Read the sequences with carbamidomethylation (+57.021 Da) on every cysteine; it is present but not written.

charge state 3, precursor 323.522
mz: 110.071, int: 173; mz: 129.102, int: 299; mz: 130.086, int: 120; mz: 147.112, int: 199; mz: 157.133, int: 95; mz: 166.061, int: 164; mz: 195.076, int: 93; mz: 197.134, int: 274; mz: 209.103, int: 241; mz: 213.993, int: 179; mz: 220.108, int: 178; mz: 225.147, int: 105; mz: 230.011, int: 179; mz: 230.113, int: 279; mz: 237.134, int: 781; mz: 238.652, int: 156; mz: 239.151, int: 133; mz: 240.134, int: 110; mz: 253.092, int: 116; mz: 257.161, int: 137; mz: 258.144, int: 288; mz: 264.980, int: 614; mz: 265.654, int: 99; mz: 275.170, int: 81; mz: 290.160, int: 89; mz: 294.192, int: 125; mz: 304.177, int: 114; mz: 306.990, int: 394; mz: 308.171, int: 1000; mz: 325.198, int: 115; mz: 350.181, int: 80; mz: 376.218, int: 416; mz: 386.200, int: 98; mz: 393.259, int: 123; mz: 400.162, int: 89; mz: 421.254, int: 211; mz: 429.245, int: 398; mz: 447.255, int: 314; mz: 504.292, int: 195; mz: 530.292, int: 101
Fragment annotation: 110.071 [H immonium]; 129.102 [y1-H2O+]; 130.086 [y1-NH3+]; 147.112 [y1+]; 209.103 [int HA]; 230.113 [int TQ]; 237.134 [b2+]; 257.161 [y2-H2O+]; 258.144 [y2-NH3+]; 275.170 [y2+]; 290.160 [b3-H2O+]; 308.171 [b3+]; 376.218 [y3+]; 393.259 [a4+]; 421.254 [b4+]; 429.245 [y4-H2O+]; 447.255 [y4+]; 504.292 [b5-H2O+]; 530.292 [y5-H2O+]
First choice: VHAITATQK
How sure: near certain, 99%
Elemental formula: C42H73N13O13; Monoisotopic mass: 967.5451 Da; Matched intensity: 61%; Protein: Glyceraldehyde-3-phosphate dehydrogenase (GAPDH, P04406); Position in protein: 178-186; Taxon: Homo sapiens; Order taken from the database: V1-H2

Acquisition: Source organism: Homo sapiens. Tandem mass spectra were obtained by HCD.